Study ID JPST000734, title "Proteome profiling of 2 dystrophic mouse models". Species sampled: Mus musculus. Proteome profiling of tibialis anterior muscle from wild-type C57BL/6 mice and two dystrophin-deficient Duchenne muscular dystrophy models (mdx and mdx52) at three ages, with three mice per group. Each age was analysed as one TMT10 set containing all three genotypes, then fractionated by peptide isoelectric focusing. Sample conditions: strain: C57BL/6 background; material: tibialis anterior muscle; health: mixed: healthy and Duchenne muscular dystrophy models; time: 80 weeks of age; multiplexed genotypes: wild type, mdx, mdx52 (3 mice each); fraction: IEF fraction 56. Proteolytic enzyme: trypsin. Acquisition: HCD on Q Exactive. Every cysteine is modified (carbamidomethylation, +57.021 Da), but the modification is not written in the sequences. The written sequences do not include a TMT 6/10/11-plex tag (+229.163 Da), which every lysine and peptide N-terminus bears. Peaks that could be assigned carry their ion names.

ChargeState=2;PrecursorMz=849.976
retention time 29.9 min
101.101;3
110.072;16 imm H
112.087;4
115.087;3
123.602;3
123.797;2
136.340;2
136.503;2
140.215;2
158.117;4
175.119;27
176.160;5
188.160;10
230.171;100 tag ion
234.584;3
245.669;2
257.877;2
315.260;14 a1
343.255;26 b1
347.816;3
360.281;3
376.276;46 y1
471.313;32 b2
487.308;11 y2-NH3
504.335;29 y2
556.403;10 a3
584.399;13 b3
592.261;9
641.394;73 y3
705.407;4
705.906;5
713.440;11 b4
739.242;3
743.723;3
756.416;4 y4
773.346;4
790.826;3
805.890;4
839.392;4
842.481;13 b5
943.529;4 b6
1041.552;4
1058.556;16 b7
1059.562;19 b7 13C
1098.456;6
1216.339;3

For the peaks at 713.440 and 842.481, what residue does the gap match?
The residue matching the gap of 129.041 is glutamate (E), residue mass 129.043.

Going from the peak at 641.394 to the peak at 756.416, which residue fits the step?
Subtraction gives 115.022, which matches the residue mass of aspartate (D) (115.027).

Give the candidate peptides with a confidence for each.
  LQLEETDHQK: 99%

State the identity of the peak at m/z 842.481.
m/z 842.481 = b5; the first 5 residues (LQLEE), charge 1+.